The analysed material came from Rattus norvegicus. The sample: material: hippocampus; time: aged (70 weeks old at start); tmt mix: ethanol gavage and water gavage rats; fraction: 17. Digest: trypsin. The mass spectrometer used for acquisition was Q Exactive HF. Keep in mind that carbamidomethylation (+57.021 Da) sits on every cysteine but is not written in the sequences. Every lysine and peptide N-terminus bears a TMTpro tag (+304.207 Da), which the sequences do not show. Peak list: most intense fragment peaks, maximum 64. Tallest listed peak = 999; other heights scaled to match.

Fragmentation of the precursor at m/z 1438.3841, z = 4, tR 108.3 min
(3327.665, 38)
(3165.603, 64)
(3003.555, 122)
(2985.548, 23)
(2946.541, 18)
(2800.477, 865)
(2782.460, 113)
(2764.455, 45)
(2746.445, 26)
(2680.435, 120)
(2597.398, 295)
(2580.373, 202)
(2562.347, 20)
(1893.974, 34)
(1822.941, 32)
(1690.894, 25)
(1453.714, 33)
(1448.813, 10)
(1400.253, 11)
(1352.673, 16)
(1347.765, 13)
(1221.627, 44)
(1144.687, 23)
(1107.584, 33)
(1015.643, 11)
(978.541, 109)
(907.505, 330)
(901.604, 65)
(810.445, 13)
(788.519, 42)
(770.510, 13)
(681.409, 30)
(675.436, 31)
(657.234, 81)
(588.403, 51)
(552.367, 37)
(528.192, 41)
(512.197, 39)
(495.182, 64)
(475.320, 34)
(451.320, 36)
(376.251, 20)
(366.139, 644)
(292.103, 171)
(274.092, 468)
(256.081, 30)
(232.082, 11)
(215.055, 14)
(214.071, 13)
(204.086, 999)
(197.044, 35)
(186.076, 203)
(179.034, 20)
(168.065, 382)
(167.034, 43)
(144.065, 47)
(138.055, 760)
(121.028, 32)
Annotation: {"451.320": "y1+ +K", "552.367": "y2+ +T", "681.409": "y3+ +E", "810.445": "y4+ +E", "907.505": "y5+ +P", "978.541": "y6+ +A", "1107.584": "y7+ +E", "1221.627": "y8+ +N", "1352.673": "y9+ +M", "1453.714": "y10+ +T", "376.251": "b1+ +A", "475.320": "b2+ +V", "588.403": "b3+ +I", "675.436": "b4+ +S", "788.519": "b5+ +L", "901.604": "b6+ +L", "1015.643": "b7+ +N", "1144.687": "b8+ +E", "1690.894": "b13+", "770.510": "b5-H2O+", "138.055": "oxonium HexNAc fragment", "144.065": "oxonium HexNAc fragment", "168.065": "oxonium HexNAc-2H2O", "186.076": "oxonium HexNAc-H2O", "204.086": "oxonium HexNAc", "274.092": "oxonium NeuAc-H2O", "292.103": "oxonium NeuAc", "366.139": "oxonium HexHexNAc", "512.197": "oxonium HexHexNAcFuc", "528.192": "oxonium Hex2HexNAc", "657.234": "oxonium HexHexNAcNeuAc", "2597.398": "Y0+", "2800.477": "Y1+", "2946.541": "Y1+Fuc+", "3003.555": "Y2+", "3165.603": "Y3+", "3327.665": "Y4+"}
Top candidate: AVISLLNETMNEAPEETK plus an N-glycan near 3153 Da; its composition is open
Estimated probability: 0.90
Could also be: nothing close
Precursor neutral mass: 5749.507 Da